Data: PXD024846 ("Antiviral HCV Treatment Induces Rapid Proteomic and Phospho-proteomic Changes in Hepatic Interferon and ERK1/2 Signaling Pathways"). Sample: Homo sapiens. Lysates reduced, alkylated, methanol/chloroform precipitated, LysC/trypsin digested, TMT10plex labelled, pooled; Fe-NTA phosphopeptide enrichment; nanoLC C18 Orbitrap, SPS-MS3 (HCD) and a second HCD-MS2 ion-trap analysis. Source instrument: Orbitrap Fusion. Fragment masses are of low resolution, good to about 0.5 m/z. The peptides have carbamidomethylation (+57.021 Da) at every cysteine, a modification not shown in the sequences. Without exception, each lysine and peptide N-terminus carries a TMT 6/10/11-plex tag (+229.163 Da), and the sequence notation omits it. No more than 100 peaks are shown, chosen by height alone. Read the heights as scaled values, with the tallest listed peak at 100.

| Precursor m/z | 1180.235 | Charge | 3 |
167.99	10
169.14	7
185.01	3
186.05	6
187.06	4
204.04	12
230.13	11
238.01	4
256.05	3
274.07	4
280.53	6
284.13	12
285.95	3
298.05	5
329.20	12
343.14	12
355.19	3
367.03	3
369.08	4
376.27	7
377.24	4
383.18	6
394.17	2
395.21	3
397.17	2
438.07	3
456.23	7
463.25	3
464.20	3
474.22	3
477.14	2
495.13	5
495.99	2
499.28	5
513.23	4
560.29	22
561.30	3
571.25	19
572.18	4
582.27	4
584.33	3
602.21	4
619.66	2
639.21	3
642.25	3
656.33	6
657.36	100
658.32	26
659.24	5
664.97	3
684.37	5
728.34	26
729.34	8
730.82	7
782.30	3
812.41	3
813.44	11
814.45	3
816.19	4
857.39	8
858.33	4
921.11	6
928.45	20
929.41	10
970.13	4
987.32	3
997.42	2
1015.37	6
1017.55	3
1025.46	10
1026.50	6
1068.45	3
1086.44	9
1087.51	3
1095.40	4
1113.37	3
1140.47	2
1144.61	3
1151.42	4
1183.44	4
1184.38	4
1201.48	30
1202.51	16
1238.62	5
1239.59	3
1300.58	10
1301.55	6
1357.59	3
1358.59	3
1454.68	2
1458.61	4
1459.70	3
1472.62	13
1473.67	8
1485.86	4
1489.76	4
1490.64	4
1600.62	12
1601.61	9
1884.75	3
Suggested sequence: LIDLEDSADVGDQPGEVGYSGS(ph)PAEAPPSK [likely, 80%]; alternatively LIDLEDSADVGDQPGEVGYS(ph)GSPAEAPPSK [unlikely, 20%]
Localization is not certain.
Measured neutral mass: 3537.683 Da
Annotated peaks, taking the likeliest candidate: y4 at 657.36, b9 at 1201.48, y4 isotope at 658.32, y5 at 728.34, y3 at 560.29, y7 or b6 at 928.45, b3 at 571.25, b9 isotope at 1202.51, b12 at 1472.62, y4(2+) at 329.20, b13 at 1600.62, b1 at 343.14, b5 at 813.44, y8 at 1025.46, b10 at 1300.58, b13 isotope at 1601.61, b8 at 1086.44, b12 isotope at 1473.67, y6 at 857.39, y5 isotope at 729.34, b2 at 456.23, y1 at 376.27, a4 at 656.33, b7 at 1015.37, b10 isotope at 1301.55, y8 isotope at 1026.50, b4 at 684.37, y11-98 at 1238.62, b28-98(2+) at 1489.76, y13-98 at 1458.61, y6 isotope at 858.33, b3 isotope at 572.18, y8(2+) at 513.23, y3 isotope at 561.30, b8 isotope at 1087.51, b8-18 at 1068.45, y13-98 isotope at 1459.70, b11 isotope at 1358.59, b11 at 1357.59, y2 at 463.25, y11-98 isotope at 1239.59, b5 isotope at 814.45, b12-18 at 1454.68, b7-18 at 997.42